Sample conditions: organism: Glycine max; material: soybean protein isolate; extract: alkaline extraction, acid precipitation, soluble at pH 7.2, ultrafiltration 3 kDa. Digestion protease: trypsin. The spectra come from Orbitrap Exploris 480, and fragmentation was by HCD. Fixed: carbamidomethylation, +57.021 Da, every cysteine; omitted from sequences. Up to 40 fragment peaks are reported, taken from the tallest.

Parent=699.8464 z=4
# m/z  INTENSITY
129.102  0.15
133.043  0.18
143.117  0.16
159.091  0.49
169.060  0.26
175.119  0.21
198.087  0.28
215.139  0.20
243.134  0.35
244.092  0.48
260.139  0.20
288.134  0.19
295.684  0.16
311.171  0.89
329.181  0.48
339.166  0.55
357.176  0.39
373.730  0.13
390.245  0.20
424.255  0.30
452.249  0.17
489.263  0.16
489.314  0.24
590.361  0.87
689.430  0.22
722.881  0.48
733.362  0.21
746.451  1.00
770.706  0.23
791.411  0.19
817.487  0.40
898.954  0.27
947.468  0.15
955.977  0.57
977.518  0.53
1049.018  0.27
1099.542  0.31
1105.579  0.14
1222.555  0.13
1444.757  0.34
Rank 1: EGGLIETWNSQHPELQCAGVTVSKR
Assignment confidence: 0.99
Other possibilities: n/a
Mods: only the fixed ones | Elemental formula: C119H190N36O40S | Calculated mass: 2795.3661 Da | Precursor mass error: -3.4 ppm | Share of listed intensity explained: 84% | Cleavages seen: 17 of 24 | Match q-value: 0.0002 | Measured neutral mass: 2795.356 Da | Order taken from the database: E1-G3, I5-E6, S10-Q11, P13-L15, S23-K24
Peaks accounted for:
133.043  C(cam) immonium
159.091  W immonium
169.060  b2-H2O
175.119  y1
215.139  internal IE-CO
243.134  internal IE
244.092  b3
260.139  internal TW-CO
288.134  internal TW
295.684  y5^2
329.181  a4
339.166  b4-H2O
357.176  b4
373.730  y7^2
390.245  y3
452.249  b5-H2O
489.263  y9^2
489.314  y4
590.361  y5
689.430  y6
722.881  y13^2
733.362  y19^3
746.451  y7
791.411  y14^2
817.487  y8
898.954  y16^2
947.468  y17-NH3^2
955.977  y17^2
977.518  y9
1049.018  y18^2
1099.542  y19^2
1105.579  y10
1444.757  y13